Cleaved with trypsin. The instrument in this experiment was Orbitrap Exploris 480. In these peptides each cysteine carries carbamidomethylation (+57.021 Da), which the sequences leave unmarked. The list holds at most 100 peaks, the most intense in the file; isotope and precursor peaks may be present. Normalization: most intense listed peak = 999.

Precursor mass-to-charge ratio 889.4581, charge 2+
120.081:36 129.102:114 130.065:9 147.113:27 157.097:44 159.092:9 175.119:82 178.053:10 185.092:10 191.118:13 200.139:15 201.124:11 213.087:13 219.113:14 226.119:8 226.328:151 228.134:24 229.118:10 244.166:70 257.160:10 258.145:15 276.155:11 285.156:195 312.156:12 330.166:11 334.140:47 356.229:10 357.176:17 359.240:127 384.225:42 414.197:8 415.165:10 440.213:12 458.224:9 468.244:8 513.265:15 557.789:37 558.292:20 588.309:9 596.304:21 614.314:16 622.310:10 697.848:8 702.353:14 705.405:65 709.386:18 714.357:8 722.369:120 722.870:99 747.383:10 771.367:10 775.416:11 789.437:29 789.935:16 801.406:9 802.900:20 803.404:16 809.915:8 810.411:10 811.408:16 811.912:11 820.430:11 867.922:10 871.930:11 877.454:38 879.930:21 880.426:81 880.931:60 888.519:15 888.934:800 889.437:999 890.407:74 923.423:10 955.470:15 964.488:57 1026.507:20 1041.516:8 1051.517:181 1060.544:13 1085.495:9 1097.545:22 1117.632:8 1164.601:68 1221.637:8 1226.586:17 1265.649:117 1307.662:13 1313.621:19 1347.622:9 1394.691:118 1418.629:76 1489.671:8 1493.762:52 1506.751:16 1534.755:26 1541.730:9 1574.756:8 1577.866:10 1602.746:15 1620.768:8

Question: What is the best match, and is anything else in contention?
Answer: GVQVETISSGDGRTFPK - 99%

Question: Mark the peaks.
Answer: 120.081 = imm(F) | 129.102 = a2+ | 147.113 = y1+ | 157.097 = b2+ | 200.139 = int VQ-CO | 201.124 = int IS | 228.134 = int VQ | 229.118 = int VE | 244.166 = y2+ | 257.160 = a3+ | 285.156 = b3+ | 312.156 = int VET-H2O | 330.166 = int VET | 356.229 = a4+ | 357.176 = int QVE | 384.225 = b4+ | 458.224 = int QVET | 513.265 = b5+ | 596.304 = b6-H2O+ | 614.314 = b6+ | 697.848 = y13++ | 705.405 = y6+ | 709.386 = b7-H2O+ | 747.383 = y14++ | 802.900 = y15-NH3++ | 803.404 = y15-NH3++ 13C | 811.408 = y15++ | 811.912 = y15++ 13C | 820.430 = y7+ | 877.454 = y8+ | 964.488 = y9+ | 1051.517 = y10+ | 1164.601 = y11+ | 1265.649 = y12+ | 1394.691 = y13+ | 1493.762 = y14+ | 1506.751 = a15+ | 1534.755 = b15+

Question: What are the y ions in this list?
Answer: y1, y2, y6, y7, y8, y9, y10, y11, y12, y13, y14 and y15.

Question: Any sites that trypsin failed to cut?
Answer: 1, located after R13.

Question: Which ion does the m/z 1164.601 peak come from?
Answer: m/z: 1164.601 | Ion: y11+ | Description: the last 11 residues (ISSGDGRTFPK), charge 1+

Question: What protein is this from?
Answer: Peptidyl-prolyl cis-trans isomerase FKBP1A (Fkbp1a, Q62658), residues 2 to 18.